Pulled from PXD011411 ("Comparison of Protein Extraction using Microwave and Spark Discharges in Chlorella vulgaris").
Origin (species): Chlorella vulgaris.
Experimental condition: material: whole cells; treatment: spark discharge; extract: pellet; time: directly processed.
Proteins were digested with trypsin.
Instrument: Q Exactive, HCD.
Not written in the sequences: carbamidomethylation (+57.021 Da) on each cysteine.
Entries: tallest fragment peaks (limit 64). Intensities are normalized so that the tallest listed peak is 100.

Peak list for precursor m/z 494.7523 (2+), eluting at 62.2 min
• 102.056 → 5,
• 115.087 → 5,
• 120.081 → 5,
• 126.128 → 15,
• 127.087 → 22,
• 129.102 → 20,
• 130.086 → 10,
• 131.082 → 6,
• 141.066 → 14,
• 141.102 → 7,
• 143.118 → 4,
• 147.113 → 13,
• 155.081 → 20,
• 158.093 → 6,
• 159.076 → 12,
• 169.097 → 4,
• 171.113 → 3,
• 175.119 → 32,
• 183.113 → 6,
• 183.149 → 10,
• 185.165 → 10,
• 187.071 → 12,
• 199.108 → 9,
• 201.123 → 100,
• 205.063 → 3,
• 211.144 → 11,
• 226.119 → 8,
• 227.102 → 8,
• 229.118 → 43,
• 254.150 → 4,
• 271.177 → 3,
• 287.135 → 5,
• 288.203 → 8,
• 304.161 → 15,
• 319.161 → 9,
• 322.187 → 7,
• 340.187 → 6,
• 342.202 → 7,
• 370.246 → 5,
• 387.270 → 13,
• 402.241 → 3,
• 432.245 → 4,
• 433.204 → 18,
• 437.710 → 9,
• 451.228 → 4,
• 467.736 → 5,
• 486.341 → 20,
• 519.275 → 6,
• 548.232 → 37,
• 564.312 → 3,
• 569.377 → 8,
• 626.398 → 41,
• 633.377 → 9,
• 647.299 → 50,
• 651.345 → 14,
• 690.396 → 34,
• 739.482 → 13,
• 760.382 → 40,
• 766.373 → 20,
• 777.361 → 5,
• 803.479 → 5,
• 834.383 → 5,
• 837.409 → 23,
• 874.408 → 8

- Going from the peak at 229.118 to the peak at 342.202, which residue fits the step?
  They sit 113.084 apart, and that matches leucine or isoleucine (L/I) (residue mass 113.084).

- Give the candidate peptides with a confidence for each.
  DLLVDEER
Estimated confidence: 0.99

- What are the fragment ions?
  102.056 [imm(E)], 158.093 [y1-NH3], 175.119 [y1], 201.123 [a2], 229.118 [b2], 287.135 [y2-NH3], 304.161 [y2], 342.202 [b3], 433.204 [y3], 548.232 [y4], 647.299 [y5], 760.382 [y6]
Apparently also in the isolation window: ADLGM(ox)VVIR [z=2] - 187.071 [b2], 288.203 [y2], 387.270 [y3], 486.341 [y4], 633.377 [y5], 690.396 [y6], 803.479 [y7]